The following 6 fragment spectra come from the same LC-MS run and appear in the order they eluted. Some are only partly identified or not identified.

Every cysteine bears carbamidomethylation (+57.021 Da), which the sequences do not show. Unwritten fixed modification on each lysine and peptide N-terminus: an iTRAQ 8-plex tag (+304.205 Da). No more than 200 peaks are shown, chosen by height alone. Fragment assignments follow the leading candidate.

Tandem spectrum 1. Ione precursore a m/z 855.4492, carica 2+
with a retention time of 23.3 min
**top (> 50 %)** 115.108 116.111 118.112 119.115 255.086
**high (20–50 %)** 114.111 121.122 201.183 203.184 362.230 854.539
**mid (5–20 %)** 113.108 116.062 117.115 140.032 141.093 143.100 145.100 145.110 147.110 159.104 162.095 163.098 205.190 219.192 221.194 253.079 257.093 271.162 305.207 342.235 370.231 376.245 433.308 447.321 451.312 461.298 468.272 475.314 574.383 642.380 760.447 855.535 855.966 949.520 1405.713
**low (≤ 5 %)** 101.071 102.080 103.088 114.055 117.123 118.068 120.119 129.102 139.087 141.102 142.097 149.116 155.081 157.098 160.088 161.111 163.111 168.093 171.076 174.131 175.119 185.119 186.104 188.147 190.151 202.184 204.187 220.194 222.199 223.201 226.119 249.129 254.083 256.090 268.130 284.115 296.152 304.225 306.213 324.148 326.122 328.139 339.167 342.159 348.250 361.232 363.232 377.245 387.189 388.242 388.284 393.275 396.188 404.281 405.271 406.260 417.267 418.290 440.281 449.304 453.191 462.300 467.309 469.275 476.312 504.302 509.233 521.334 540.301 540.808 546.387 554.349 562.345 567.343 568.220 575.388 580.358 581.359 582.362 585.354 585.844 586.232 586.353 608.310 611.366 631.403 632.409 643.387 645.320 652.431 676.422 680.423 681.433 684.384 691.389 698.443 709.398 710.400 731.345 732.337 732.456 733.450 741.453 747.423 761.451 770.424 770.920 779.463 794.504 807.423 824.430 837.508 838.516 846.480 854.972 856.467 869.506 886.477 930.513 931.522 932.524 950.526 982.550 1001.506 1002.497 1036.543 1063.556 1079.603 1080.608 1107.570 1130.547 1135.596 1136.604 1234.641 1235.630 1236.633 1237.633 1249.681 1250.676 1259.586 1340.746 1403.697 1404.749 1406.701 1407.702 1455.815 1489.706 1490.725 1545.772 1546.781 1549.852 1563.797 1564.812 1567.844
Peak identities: reporter at 113.108, reporter at 114.111, reporter at 115.108, reporter at 116.111, reporter at 117.115, reporter at 117.123, reporter at 118.112, reporter at 119.115, reporter at 120.119, reporter at 121.122, y1-H2O at 433.308, a1 at 440.281, y1 at 451.312, b1 at 468.272, b1 isotope at 469.275, y2-H2O at 562.345, y2 at 580.358, y3-H2O at 691.389, y3 at 709.398, y3 isotope at 710.400, y4 at 824.430, b5 at 886.477, b6 at 1001.506, b7 at 1130.547, b8 at 1259.586
Best candidate: YGM(+15.99)TLDEEK - low
Neutral mass: 1708.884 Da

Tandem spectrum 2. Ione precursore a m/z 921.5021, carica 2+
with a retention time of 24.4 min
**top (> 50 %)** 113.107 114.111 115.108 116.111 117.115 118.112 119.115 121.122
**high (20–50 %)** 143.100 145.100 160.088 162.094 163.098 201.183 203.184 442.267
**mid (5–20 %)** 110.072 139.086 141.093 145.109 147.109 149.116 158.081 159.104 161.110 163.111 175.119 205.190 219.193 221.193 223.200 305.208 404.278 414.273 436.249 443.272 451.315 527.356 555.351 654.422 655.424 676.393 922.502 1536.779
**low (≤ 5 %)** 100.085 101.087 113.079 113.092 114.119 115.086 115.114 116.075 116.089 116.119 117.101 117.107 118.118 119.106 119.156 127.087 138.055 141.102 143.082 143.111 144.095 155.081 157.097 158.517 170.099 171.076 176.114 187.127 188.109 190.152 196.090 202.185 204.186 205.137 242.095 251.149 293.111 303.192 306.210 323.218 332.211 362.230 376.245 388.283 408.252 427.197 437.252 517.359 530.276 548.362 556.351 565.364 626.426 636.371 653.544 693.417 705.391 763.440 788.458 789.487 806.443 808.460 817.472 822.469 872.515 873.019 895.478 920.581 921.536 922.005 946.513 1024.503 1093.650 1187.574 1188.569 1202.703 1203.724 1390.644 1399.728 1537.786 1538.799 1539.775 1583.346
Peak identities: none made
Best candidate: unidentified
Neutral mass: 1840.990 Da

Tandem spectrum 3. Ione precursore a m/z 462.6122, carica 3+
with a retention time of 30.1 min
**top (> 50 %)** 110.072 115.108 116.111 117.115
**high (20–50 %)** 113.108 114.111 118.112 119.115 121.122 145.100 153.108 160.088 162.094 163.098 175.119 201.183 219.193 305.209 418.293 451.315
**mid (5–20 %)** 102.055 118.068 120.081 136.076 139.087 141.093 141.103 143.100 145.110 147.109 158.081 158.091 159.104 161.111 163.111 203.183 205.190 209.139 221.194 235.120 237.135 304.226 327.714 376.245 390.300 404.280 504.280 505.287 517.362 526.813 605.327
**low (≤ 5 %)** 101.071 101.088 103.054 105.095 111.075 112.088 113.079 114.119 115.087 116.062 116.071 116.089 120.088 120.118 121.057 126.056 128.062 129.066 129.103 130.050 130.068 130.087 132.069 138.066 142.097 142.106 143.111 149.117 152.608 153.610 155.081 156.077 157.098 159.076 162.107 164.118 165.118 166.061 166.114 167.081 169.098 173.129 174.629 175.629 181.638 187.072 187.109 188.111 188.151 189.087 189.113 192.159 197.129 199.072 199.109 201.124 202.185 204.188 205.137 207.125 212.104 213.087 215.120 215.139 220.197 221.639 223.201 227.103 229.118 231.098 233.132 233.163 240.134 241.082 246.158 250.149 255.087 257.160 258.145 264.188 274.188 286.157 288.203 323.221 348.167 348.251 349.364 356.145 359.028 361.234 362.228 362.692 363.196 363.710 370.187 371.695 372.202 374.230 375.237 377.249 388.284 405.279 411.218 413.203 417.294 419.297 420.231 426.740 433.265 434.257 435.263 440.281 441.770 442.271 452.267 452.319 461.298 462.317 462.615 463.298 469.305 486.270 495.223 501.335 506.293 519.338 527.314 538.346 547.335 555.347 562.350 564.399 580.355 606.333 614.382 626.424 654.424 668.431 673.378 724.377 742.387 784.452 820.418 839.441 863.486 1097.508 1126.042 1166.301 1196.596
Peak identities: none made
Best candidate: unidentified
Neutral mass: 1384.815 Da

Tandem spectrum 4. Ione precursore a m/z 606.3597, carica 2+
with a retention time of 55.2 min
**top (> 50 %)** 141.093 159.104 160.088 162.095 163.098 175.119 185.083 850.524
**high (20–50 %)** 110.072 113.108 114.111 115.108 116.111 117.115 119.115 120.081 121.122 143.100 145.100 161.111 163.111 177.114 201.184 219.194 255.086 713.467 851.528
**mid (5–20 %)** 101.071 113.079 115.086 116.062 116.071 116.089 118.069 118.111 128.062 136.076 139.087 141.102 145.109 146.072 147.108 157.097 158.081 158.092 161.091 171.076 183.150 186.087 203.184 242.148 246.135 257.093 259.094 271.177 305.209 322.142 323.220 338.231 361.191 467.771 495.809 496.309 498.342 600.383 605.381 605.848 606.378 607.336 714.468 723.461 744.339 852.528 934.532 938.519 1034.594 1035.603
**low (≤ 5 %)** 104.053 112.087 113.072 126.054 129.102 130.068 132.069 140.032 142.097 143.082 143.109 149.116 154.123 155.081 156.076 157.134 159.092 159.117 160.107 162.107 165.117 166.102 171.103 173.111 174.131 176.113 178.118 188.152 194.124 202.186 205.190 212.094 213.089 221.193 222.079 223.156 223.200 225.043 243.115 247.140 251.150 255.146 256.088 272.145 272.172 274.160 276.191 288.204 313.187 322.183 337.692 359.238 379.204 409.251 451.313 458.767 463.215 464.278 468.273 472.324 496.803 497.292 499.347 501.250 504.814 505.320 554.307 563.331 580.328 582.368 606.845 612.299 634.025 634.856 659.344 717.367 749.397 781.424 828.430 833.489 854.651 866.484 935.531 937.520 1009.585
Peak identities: none made
Best candidate: no peptide assigned
Neutral mass: 1210.705 Da

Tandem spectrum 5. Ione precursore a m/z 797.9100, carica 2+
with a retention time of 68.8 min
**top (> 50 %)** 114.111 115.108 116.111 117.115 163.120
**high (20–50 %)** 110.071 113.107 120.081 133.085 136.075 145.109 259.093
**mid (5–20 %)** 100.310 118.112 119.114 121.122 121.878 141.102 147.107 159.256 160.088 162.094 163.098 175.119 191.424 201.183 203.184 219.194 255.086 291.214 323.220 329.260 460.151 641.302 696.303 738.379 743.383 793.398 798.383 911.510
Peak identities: none made
Best candidate: no reliable match
Neutral mass: 1593.805 Da

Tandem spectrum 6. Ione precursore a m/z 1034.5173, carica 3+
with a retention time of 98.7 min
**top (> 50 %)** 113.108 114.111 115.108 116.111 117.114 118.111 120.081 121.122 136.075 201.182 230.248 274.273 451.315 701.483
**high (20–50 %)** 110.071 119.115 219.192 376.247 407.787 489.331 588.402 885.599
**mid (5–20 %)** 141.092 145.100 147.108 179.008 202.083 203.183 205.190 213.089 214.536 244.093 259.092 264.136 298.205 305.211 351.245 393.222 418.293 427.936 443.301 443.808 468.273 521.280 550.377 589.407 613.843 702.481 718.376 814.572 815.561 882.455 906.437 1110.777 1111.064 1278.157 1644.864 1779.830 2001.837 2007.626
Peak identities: none made
Best candidate: no confident match
Neutral mass: 3100.530 Da

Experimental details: Material from Homo sapiens was analysed. The study looks for proteins that differ in uterosacral ligament connective tissue between women with pelvic organ prolapse and control women. Tissue from four prolapse patients and four controls was labelled with iTRAQ, and the labelled samples were pooled and analysed together; candidates were checked by western blot. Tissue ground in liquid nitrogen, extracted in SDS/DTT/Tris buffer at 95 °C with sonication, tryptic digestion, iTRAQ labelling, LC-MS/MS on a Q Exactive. Sample details: material: uterosacral ligament connective tissue. Proteins were digested with trypsin. MS instrument: Q Exactive.